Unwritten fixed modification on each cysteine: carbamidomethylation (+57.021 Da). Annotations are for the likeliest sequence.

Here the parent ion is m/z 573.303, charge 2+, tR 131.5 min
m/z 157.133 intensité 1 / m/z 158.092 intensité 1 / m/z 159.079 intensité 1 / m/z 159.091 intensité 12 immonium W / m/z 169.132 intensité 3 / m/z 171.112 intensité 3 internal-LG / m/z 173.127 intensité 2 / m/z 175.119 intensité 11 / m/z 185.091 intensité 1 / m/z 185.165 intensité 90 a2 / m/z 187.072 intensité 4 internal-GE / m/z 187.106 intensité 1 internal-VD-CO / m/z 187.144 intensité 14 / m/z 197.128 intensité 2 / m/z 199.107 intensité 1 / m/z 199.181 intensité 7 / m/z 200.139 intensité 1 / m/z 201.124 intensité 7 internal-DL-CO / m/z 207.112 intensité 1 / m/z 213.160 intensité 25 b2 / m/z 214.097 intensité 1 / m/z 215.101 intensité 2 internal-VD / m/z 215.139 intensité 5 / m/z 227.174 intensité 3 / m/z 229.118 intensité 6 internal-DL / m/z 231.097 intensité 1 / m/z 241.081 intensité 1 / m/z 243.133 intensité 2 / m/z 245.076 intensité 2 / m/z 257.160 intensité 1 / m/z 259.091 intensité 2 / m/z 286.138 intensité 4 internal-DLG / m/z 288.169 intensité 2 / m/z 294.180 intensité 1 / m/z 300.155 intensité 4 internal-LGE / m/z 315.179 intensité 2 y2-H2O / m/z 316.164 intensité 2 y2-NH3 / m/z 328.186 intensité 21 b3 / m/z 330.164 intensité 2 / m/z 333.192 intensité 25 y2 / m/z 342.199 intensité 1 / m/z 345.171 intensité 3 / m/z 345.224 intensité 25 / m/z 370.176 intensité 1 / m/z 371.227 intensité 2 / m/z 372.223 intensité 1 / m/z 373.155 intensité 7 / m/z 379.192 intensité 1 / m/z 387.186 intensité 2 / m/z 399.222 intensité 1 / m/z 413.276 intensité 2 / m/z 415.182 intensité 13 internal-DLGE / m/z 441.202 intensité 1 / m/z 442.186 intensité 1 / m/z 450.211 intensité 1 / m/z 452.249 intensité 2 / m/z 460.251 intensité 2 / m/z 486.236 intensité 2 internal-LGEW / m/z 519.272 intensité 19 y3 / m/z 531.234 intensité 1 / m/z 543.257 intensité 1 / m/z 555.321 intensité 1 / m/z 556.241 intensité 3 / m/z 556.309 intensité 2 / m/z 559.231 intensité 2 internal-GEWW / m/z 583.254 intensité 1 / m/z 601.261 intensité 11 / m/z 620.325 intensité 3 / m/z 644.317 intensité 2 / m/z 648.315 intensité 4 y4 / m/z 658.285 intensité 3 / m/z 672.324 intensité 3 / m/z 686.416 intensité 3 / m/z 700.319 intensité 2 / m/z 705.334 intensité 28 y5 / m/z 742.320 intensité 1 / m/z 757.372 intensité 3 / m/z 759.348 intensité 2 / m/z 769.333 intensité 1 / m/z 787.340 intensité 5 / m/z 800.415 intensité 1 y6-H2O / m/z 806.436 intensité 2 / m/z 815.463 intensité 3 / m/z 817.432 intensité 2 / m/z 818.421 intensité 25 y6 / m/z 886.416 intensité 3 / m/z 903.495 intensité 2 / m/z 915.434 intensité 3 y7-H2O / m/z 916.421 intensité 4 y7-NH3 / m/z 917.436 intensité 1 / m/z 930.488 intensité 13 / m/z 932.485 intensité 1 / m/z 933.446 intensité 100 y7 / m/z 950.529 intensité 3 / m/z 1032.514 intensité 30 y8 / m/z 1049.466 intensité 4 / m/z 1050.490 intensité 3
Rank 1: IVDLGEWWK
Estimated probability: 0.99
Next best: none close
Mods: none
Molecular formula: C56H80N12O14
Matched intensity: 67%
Cleavages seen: 7 of 8
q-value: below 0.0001
Protein's organism: Aquifex aeolicus
Observed mass: 1144.591 Da

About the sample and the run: Sample species: Aquifex aeolicus. Sample details: strain: VF5; material: cells; medium: SME mineral medium with thiosulfate under H2/CO2; time: late exponential phase; extract: total protein extract (5% SDS), S-Trap digestion. The sample was digested using trypsin. Instrument: Q Exactive, HCD.